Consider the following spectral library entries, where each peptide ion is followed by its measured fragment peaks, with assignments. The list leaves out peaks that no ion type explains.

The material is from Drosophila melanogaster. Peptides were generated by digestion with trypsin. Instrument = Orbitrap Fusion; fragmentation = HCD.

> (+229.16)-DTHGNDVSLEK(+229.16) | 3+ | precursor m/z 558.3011
230.1703	139	intact tag
287.0986	41	internal GND
292.1555	200	b3^2+
320.6662	159	b4^2+
345.1972	134	b1
376.2759	245	y1
377.6877	255	b5^2+
418.2502	39	a2
426.1967	42	b6-H2O^2+
426.6882	140	b6-NH3^2+
428.2347	22	b2-H2O
435.2011	999	b6^2+
446.2449	149	b2
484.7357	37	b7^2+
487.3082	48	y2-H2O
505.3188	342	y2
519.2468	104	b8-H2O^2+
528.2520	33	b8^2+
555.3096	52	a3
583.3047	115	b3
618.4034	193	y3
640.3263	39	b4
687.4252	32	y4-H2O
705.4356	490	y4
754.3695	23	b5
804.5046	58	y5
869.3969	75	b6
919.5322	23	y6
ID confidence: very strong